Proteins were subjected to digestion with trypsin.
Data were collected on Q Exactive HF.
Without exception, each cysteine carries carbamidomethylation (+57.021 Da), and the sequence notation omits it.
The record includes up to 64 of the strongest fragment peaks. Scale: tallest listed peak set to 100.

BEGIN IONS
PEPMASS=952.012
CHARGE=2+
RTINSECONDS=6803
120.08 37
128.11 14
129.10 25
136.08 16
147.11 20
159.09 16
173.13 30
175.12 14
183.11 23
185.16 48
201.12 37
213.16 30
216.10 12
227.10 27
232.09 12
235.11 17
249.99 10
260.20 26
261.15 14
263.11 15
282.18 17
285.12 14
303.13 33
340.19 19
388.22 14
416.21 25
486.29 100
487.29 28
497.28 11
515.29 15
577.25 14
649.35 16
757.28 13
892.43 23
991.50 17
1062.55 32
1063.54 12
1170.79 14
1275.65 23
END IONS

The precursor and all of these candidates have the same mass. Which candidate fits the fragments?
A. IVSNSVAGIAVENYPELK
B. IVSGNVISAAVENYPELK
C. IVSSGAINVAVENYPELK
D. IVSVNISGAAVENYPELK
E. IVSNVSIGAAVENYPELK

Chosen: C (IVSSGAINVAVENYPELK). Matched b and y ions: 8 for A, 8 for B, 10 for C, 8 for D and 8 for E.

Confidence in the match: secure, 99%
Ion assignments: 129.10 = y_1-H2O | 136.08 = imm Y | 147.11 = y_1 | 185.16 = a_2 | 213.16 = b_2 | 216.10 = internal SGA | 227.10 = internal PE | 232.09 = internal SSG | 260.20 = y_2 | 282.18 = b_3-H2O | 303.13 = internal SSGA | 340.19 = internal PEL | 486.29 = y_4 | 487.29 = a_6 | 515.29 = b_6 | 649.35 = y_5 | 892.43 = y_7 | 991.50 = y_8 | 1062.55 = y_9 | 1275.65 = y_11